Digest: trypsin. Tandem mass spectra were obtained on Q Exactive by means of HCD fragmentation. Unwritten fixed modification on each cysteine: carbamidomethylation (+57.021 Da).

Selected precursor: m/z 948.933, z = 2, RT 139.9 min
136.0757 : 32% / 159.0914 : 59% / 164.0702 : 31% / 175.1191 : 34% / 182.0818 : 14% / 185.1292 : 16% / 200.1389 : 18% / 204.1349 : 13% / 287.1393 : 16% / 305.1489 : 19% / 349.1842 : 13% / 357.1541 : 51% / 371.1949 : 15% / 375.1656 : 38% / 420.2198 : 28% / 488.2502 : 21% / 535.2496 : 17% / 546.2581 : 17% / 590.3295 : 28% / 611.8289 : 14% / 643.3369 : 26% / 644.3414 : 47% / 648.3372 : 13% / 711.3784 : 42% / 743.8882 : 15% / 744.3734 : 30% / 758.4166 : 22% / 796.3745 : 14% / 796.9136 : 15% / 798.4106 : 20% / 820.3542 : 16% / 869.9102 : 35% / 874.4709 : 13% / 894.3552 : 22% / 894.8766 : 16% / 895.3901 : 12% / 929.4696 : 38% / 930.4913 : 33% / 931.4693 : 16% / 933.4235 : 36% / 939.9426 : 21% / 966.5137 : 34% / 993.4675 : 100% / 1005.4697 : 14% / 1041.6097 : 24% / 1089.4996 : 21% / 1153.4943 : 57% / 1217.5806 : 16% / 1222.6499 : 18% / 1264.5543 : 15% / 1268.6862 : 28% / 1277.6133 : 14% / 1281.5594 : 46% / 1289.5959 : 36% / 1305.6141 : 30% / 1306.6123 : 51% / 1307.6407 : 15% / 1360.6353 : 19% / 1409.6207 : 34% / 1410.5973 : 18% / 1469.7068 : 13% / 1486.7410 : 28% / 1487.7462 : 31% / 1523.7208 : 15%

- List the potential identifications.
  TSWLQQCPTM[Oxidation]LDASSR (0.99)

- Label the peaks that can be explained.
  * 993.4675 = y9
* 159.0914 = imm(W)
* 1153.4943 = y10
* 357.1541 = b3-H2O
* 1281.5594 = y11
* 375.1656 = b3
* 929.4696 = y9-CH4SO
* 175.1191 = y1
* 1409.6207 = y12
* 744.3734 = b6
* 420.2198 = y4
* 939.9426 = p-H2O++
* 1089.4996 = y10-CH4SO
* 488.2502 = b4
* 535.2496 = y5
* 648.3372 = y6
* 349.1842 = y3

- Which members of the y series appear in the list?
  y1, y3, y4, y5, y6, y9, y10, y11 and y12.